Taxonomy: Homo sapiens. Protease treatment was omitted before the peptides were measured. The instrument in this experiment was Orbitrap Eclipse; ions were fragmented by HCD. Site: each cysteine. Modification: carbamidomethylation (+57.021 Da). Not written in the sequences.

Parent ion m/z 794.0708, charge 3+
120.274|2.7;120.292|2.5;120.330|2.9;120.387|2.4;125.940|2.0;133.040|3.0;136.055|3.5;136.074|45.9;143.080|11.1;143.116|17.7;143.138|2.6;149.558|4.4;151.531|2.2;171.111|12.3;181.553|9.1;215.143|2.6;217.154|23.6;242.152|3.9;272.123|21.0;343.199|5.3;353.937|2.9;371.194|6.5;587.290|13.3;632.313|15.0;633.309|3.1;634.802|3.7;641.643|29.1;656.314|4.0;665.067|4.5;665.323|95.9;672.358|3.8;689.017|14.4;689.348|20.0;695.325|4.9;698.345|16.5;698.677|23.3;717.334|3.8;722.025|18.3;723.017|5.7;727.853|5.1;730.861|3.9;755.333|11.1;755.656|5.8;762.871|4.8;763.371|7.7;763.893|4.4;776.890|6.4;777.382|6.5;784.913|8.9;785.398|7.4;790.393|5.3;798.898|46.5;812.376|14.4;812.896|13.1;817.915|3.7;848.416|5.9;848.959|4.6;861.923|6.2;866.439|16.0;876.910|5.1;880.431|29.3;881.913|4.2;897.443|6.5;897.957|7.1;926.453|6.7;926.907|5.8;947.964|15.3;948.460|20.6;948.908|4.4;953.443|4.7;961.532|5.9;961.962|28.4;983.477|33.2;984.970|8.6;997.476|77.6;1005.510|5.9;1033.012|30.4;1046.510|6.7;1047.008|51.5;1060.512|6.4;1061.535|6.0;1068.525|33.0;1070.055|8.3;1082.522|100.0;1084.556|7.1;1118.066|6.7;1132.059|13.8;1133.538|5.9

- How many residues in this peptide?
  A total of 21 residues.

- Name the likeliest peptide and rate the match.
  AAEVYGTERQPRTHYYAVAVV
Confidence: 0.99

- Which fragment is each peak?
  217.154 -> y2 | 1005.510 -> y17++ | 143.080 -> b2 | 272.123 -> b3 | 371.194 -> b4 | 798.898 -> b14++ | 880.431 -> b15++ | 961.962 -> b16++ | 997.476 -> b17++ | 1047.008 -> b18++ | 1082.522 -> b19++ | 1132.059 -> b20++ | 790.393 -> b14-NH3++ | 953.443 -> b16-NH3++ | 343.199 -> a4 | 136.074 -> Y immonium

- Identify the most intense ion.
  You are looking at b19++ at m/z 1082.522, which corresponds to the first 19 residues (AAEVYGTERQPRTHYYAVA), charge 2+.

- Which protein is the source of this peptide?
  Lactotransferrin (LTF, P02788), residues 97 to 117.

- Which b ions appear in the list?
  b2, b3, b4, b14, b15, b16, b17, b18, b19 and b20.

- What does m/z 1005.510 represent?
  At m/z 1005.510 the ion is y17++, which denotes the last 17 residues (YGTERQPRTHYYAVAVV), charge 2+.